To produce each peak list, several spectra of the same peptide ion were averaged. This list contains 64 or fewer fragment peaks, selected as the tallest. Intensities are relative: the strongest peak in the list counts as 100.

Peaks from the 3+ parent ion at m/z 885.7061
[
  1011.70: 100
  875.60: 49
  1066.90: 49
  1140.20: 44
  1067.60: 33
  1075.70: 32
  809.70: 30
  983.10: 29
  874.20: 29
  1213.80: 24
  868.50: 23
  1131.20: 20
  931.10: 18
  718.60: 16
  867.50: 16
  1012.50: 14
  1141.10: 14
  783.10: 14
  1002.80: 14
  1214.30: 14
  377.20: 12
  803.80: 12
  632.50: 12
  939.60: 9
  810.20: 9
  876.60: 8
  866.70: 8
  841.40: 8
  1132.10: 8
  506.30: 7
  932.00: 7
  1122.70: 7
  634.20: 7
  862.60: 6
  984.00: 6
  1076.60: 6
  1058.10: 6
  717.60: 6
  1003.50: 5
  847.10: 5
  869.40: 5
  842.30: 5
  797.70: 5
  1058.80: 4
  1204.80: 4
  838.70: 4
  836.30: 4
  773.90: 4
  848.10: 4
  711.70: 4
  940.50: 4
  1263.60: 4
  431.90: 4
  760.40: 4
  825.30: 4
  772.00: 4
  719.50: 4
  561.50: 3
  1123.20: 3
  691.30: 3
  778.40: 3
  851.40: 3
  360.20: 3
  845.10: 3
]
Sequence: NDFEQGSQGQEGDSNAEGEDKAAGSK
Probability: 99%
Modifications: none
Calculated mass: 2654.0964 Da
Intensity explained: 53%
Bond coverage: 13 of 25
Protein's organism: Rattus norvegicus
Peak assignments: 1011.70 is y21^2, 875.60 is y18^2, 1140.20 is y23^2, 1075.70 is y22^2, 809.70 is y24^3, 983.10 is y20^2, 1213.80 is y24^2, 1131.20 is y23-18^2, 718.60 is y15^2, 783.10 is y16^2, 377.20 is b3, 632.50 is y13^2, 939.60 is y19^2, 506.30 is b4, 634.20 is b5, 862.60 is y9, 847.10 is y17^2, 1263.60 is y13, 431.90 is y9^2, 561.50 is y6, 691.30 is b6, 778.40 is b7, 360.20 is b3-17

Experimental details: The sample was sourced from Rattus norvegicus. Ions fragmented via CID. Low-resolution MS/MS; allow 0.5 m/z on fragment masses.